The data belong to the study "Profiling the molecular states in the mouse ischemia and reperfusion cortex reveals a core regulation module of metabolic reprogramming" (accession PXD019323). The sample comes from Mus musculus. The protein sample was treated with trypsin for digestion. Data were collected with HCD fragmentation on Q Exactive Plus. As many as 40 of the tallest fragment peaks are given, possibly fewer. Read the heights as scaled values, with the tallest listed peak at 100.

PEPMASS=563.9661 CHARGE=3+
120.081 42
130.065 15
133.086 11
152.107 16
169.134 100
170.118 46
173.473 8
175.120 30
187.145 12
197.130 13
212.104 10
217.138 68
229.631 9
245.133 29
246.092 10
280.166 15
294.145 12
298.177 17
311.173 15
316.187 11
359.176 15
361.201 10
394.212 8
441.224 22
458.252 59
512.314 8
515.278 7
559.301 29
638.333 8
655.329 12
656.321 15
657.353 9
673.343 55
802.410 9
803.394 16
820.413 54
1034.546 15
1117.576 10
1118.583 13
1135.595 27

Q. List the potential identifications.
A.
- LMNPVTK(+86.04)FNTPWR	good, 90%

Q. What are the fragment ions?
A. imm F = 120.081, PV-28 internal = 169.134, y1 = 175.120, PV internal = 197.130, NP internal = 212.104, a2 = 217.138, y3^2 = 229.631, b2 = 245.133, MN internal = 246.092, PVT-18 internal = 280.166, PVT internal = 298.177, NPV internal = 311.173, TK(+86.04) internal = 316.187, b3 = 359.176, y2 = 361.201, y3-17 = 441.224, y3 = 458.252, y4 = 559.301, b6-18 = 638.333, y5-18 = 655.329, y5-17 = 656.321, y10-18^2 = 657.353, y5 = 673.343, y6-17 = 803.394, y6 = 820.413, y7 = 1034.546, y8-18 = 1117.576, y8-18 M+1 = 1118.583, y8 = 1135.595

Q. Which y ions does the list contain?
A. y1, y2, y3, y4, y5, y6, y7 and y8.

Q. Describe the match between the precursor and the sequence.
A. Compared with the calculated m/z (563.9642), the error amounts to +3.3 ppm.

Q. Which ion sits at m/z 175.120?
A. Assignment for m/z 175.120: y1, i.e. the last residue (R), charge 1+.

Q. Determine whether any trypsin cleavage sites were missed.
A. Zero.